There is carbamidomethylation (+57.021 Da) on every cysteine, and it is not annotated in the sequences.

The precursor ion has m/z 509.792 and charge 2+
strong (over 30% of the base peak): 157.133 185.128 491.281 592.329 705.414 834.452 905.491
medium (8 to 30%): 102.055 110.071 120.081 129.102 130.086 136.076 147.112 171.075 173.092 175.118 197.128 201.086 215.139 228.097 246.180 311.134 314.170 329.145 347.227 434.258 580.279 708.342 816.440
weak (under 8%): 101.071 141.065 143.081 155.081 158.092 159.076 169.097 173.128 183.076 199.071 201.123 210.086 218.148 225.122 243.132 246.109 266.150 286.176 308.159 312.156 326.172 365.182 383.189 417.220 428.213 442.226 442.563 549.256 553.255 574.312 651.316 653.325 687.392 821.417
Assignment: LAELTGSTVK 99%
Modifications: none
Matched intensity: 78%
Order taken from the database: none
Fragment annotation: y1+ at 147.112; y2+ at 246.180; y3+ at 347.227; y4+ at 434.258; y5+ at 491.281; y6+ at 592.329; y7+ at 705.414; y8+ at 834.452; y9+ at 905.491; b2+ at 185.128; b3+ at 314.170; y1-H2O+ at 129.102; y1-NH3+ at 130.086; y6-H2O+ at 574.312; y8-H2O+ at 816.440; a2+ at 157.133; a3+ at 286.176; int. TG-H2O at 141.065; int. TG at 159.076; int. AE-CO at 173.092; int. TV-CO at 173.128; int. AE-H2O at 183.076; int. LT-H2O at 197.128; int. AE at 201.086; int. TV at 201.123; int. LT at 215.139; int. EL-H2O at 225.122; int. TGS-H2O at 228.097; int. EL at 243.132; int. TGS at 246.109; immonium E at 102.055

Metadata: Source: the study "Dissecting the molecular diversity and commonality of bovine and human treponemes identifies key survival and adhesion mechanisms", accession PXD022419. Recorded for this sample: material: cell pellet. Peptides were generated by digestion with trypsin. The peptides were measured on Q Exactive.